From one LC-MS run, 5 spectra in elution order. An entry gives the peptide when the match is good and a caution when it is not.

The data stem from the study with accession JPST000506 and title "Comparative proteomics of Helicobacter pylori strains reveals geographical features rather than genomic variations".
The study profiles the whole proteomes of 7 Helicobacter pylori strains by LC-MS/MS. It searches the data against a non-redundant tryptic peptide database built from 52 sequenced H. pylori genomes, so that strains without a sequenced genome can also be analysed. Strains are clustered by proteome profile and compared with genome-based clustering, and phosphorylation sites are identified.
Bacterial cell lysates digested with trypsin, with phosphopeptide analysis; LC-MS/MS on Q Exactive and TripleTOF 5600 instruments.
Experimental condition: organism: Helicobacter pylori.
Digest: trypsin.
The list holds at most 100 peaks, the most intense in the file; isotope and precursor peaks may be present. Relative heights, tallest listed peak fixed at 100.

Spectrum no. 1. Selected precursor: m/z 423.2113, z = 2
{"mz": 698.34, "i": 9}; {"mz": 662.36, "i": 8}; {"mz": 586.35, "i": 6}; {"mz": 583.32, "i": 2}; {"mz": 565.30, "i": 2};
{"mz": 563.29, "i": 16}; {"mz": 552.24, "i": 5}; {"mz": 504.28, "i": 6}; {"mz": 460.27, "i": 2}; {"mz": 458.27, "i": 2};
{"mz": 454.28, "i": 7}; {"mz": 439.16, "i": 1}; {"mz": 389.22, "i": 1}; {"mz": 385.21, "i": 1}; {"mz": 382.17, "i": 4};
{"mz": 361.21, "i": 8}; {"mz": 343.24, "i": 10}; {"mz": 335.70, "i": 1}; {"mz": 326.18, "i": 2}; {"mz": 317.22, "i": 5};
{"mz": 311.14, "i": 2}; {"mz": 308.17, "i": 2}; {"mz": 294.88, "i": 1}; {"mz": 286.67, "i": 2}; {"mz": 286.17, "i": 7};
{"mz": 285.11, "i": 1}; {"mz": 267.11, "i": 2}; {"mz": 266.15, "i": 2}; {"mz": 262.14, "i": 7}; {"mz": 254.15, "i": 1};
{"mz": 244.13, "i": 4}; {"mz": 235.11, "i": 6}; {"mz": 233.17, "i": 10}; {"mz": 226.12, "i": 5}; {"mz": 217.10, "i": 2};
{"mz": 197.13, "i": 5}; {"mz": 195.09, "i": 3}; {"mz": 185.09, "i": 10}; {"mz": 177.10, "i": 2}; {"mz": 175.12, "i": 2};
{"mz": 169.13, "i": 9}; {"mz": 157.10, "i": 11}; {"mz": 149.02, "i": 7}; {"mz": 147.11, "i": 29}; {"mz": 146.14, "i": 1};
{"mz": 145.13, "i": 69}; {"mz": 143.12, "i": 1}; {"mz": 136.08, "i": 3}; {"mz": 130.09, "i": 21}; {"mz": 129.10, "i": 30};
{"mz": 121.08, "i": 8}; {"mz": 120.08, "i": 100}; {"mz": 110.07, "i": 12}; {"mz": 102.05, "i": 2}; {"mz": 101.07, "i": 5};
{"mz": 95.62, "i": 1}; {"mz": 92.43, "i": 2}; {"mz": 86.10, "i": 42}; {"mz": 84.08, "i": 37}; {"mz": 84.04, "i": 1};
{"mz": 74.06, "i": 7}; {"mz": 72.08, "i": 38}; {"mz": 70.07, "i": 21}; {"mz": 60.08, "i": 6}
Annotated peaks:
imm(F) 120.08
imm(L/I) 86.10
imm(K-NH3) 84.08
y1-H2O 129.10
y1 147.11
y1-NH3 130.09
imm(H) 110.07
y6 698.34
imm(F) isotope 121.08
y4 454.28
a2 235.11
y3 317.22
y5 583.32
imm(E) 102.05
int(HGL) 308.17
int(DEHG) 439.16
imm(E-H2O) 84.04
Peptide: FDEHGLK - strong
Explained intensity: 49%
Protein: Ribonuclease J (rnj, P56185)
Residues: 240-246

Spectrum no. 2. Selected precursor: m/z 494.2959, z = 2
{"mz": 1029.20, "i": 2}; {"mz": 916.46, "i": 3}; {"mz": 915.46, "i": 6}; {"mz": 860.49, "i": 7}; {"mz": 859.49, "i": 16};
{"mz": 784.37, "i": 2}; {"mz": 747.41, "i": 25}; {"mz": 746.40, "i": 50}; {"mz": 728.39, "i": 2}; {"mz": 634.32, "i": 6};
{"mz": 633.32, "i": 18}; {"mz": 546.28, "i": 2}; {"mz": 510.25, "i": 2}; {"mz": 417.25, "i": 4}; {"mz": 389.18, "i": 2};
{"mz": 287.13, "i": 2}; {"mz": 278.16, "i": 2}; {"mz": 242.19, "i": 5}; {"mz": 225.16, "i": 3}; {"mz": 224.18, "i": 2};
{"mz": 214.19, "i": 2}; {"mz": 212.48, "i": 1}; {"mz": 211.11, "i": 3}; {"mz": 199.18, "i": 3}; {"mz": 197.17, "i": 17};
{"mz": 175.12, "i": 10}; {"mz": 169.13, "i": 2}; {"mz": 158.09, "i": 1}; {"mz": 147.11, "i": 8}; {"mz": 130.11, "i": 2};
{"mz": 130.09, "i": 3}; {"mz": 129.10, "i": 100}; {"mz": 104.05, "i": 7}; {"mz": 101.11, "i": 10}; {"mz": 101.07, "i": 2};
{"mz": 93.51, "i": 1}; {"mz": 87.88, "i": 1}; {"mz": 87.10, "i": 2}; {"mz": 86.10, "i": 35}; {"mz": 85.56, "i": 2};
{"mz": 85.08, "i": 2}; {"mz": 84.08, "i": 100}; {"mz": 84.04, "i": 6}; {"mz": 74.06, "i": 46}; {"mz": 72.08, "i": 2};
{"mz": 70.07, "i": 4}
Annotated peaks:
imm(K-NH3) 84.08
y6 746.40
imm(L/I) 86.10
y6 isotope 747.41
y5 633.32
y7 859.49
y1 175.12
a1 101.11
y7 isotope 860.49
y5 isotope 634.32
imm(E-H2O) 84.04
b2 242.19
y3 417.25
b2-NH3 225.16
b2-H2O 224.18
y2-NH3 287.13
y6-H2O 728.39
a2 214.19
imm(L/I) isotope 87.10
y4 546.28
imm(K-NH3) isotope 85.08
y1-NH3 158.09
Peptide: KILSEIER - very strong
Explained intensity: 58%
Protein: Chaperone protein HtpG (htpG, P56116)
Residues: 360-367

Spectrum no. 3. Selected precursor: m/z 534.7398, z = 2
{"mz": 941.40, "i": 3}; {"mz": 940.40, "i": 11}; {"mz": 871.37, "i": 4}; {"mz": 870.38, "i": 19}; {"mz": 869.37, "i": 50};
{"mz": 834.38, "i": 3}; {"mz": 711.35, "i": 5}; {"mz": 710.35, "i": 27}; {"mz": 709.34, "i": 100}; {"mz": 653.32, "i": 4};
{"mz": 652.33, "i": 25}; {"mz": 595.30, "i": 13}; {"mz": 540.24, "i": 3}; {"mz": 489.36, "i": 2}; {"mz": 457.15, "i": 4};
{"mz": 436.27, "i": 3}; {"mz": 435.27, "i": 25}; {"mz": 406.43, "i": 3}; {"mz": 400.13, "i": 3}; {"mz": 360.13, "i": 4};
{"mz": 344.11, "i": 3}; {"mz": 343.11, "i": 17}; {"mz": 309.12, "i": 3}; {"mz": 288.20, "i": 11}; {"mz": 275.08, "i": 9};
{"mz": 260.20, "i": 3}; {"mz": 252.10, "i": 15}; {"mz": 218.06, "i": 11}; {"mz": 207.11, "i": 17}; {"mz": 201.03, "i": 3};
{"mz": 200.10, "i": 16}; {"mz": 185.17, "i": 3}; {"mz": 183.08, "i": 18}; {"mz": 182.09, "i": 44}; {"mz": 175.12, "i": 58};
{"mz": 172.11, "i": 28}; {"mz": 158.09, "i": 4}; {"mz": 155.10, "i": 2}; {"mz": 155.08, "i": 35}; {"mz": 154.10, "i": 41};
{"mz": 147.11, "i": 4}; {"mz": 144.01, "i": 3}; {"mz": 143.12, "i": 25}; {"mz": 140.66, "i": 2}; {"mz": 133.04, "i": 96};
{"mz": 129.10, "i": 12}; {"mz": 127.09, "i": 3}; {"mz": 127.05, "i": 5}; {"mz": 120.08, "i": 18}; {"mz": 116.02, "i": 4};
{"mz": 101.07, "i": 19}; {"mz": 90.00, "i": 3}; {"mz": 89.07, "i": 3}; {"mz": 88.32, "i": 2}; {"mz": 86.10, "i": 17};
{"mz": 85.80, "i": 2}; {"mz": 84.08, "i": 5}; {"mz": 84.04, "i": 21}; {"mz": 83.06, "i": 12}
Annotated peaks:
y6 709.34
imm(C(cam)) 133.04
y1 175.12
y7 869.37
b2-H2O 182.09
a2 172.11
y6 isotope 710.35
y5 652.33
y3 435.27
imm(Q-NH3) 84.04
a1 101.07
y7 isotope 870.38
imm(F) 120.08
b2-NH3 183.08
imm(L/I) 86.10
b3-NH3 343.11
b2 200.10
y4 595.30
y8 940.40
y2 288.20
int(C(cam)G) 218.06
int(C(cam)GG) 275.08
y6 2nd isotope 711.35
y7 2nd isotope 871.37
b3 360.13
y1-NH3 158.09
b5-NH3 457.15
y3 isotope 436.27
y8 isotope 941.40
b4-NH3 400.13
b3-NH3 isotope 344.11
Peptide: QAC(cam)GGC(cam)FIR - very strong
Explained intensity: 76%

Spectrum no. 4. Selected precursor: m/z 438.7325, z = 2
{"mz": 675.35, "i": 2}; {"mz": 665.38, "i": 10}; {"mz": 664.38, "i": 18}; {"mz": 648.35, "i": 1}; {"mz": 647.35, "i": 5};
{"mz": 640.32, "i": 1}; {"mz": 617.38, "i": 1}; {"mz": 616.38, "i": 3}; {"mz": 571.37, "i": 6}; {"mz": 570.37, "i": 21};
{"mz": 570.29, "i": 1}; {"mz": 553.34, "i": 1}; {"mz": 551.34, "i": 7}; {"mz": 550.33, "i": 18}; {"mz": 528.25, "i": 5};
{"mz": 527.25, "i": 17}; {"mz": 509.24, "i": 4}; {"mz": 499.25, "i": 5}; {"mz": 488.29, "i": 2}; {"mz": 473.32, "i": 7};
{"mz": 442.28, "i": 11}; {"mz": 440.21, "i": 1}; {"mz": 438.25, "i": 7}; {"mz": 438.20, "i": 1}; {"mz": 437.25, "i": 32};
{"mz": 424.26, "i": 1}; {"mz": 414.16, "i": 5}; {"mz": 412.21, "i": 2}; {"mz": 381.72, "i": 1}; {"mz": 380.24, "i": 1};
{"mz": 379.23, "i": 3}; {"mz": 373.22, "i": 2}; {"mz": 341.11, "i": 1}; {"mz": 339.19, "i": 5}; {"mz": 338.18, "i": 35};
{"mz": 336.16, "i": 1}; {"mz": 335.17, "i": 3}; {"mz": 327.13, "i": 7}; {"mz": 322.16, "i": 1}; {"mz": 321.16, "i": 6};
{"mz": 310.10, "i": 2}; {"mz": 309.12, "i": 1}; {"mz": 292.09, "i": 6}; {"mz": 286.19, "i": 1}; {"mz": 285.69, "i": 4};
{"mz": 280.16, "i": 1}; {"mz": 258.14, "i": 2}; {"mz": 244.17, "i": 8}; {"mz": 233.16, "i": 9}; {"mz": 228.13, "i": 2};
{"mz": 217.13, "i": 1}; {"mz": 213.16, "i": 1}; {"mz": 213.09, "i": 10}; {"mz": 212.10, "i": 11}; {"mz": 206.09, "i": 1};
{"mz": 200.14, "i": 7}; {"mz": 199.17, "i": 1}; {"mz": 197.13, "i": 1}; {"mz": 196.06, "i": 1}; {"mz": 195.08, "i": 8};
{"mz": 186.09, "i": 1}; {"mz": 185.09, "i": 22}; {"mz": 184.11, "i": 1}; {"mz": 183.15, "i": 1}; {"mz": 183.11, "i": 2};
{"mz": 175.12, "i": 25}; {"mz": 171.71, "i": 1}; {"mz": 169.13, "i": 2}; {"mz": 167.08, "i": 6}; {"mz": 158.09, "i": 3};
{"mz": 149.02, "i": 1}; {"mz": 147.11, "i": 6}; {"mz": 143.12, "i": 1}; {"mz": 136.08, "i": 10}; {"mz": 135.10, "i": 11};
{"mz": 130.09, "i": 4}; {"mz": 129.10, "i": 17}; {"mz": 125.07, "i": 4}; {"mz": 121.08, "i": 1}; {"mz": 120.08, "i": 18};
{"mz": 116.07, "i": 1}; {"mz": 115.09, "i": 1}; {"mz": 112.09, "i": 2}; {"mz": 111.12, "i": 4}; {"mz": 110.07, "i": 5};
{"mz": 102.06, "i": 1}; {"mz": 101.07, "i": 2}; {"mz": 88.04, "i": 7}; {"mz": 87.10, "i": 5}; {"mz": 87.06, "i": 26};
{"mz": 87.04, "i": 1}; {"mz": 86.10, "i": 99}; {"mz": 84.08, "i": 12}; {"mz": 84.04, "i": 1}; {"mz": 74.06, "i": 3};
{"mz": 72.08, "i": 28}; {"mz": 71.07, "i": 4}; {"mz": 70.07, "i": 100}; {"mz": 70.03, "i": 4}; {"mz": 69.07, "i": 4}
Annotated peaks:
imm(P) 70.07
imm(L/I) 86.10
y2 338.18
imm(V) 72.08
imm(N) 87.06
y1 175.12
a2 185.09
y4 550.33
y5 664.38
int(PN) 212.10
imm(Y) 136.08
b2 213.09
y5 isotope 665.38
b2-H2O 195.08
b3 327.13
a1 88.04
int(NL-CO) 200.14
y4 isotope 551.34
y2-NH3 321.16
y2 isotope 339.19
imm(L/I) isotope 87.10
y5-NH3 647.35
imm(P) isotope 71.07
y1-NH3 158.09
int(NL) 228.13
imm(R-NH3) 112.09
b3-NH3 310.10
y5-NH3 isotope 648.35
a2 isotope 186.09
int(PN-CO) 184.11
b3-H2O 309.12
int(LV) 213.16
y2-NH3 isotope 322.16
Peptide: DPNLVYR - moderate

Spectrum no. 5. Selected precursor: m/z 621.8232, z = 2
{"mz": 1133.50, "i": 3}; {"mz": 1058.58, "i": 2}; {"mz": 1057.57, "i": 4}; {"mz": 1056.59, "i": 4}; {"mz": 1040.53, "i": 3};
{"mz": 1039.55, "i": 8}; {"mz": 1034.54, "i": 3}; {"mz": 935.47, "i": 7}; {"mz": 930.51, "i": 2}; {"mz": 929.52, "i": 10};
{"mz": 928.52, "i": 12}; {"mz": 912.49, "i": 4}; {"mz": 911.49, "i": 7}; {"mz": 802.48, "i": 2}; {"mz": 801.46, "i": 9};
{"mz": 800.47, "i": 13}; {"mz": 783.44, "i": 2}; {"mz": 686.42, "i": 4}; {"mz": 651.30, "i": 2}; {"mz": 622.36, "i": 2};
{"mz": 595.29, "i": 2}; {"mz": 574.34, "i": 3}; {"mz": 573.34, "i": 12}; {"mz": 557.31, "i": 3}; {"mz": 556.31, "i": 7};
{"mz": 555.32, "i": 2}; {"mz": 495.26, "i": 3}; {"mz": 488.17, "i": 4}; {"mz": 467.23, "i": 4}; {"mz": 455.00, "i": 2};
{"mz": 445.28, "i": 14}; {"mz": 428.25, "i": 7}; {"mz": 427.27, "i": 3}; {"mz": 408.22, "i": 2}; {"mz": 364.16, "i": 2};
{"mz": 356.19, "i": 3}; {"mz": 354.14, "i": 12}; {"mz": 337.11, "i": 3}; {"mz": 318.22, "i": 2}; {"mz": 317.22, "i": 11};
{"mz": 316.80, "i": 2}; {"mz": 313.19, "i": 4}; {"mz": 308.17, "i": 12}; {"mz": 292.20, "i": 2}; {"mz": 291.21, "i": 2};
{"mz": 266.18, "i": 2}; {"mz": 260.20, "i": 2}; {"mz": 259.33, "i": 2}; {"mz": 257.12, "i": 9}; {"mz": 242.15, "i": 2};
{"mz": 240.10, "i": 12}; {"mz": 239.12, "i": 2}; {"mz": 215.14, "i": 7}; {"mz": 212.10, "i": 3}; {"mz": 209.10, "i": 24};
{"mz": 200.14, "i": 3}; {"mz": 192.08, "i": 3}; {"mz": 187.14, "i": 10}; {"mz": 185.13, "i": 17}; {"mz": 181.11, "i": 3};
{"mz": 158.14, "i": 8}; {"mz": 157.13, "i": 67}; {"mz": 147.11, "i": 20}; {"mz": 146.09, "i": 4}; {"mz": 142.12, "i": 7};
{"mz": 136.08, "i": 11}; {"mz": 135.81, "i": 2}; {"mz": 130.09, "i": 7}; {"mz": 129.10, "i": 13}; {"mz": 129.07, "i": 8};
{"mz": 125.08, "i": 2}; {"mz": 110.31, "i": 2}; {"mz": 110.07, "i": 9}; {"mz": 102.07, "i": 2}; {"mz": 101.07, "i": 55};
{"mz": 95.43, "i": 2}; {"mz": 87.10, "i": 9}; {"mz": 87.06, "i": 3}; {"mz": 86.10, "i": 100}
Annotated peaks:
b2 209.10
y1 147.11
y1-H2O 129.10
b3 308.17
imm(H) 110.07
y9 935.47
y1-NH3 130.09
a2 181.11
y5 495.26
y10 1034.54
y4 408.22
Peptide: AHVVFGHSFGGK - strong
Explained intensity: 16%